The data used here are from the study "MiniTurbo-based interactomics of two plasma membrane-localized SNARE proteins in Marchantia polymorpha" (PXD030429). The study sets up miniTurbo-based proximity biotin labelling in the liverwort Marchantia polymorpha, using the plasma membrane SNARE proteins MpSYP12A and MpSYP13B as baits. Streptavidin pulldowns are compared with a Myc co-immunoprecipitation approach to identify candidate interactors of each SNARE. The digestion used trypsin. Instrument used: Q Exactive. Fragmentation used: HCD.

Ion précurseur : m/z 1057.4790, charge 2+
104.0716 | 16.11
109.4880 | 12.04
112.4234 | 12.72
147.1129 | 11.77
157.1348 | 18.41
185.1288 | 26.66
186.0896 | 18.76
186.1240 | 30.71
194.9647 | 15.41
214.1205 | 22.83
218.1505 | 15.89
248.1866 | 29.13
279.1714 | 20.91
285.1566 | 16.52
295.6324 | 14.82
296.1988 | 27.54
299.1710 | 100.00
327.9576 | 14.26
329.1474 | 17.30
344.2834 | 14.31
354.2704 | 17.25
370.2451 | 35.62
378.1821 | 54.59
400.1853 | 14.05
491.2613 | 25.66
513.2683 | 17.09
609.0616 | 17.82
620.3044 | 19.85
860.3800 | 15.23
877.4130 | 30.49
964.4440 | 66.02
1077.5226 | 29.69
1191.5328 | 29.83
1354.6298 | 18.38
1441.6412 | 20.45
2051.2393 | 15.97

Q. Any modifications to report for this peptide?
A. Yes - carbamidomethylation on C6 and carbamidomethylation on C16.

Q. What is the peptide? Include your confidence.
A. {"IANVDC[Carbamidomethyl]SYNLSQEELC[Carbamidomethyl]AK": "near certain"}

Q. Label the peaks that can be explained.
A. b3 at 299.17 | y8 at 964.44 | y3 at 378.18 | internal NV-CO at 186.12 | y7 at 877.41 | y9 at 1077.52 | b2 at 185.13 | y4 at 491.26 | internal NV at 214.12 | y12 at 1441.64 | y5 at 620.30 | a2 at 157.13 | y11 at 1354.63 | internal NVD at 329.15 | b5 at 513.27 | internal ANV at 285.16 | y2 at 218.15 | y7-NH3 at 860.38 | internal ANVD at 400.19 | y1 at 147.11

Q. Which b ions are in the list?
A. b2, b3 and b5.

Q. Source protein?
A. D-3-phosphoglycerate dehydrogenase (AXG93_1333s1150, A0A176WQX5), residues 109 to 126.

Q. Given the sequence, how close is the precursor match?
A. Calculated m/z: 1057.4801; error: -1.0 ppm.

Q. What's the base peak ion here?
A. The peak at m/z 299.1710 is the ion b3, which here means the first 3 residues (IAN), charge 1+.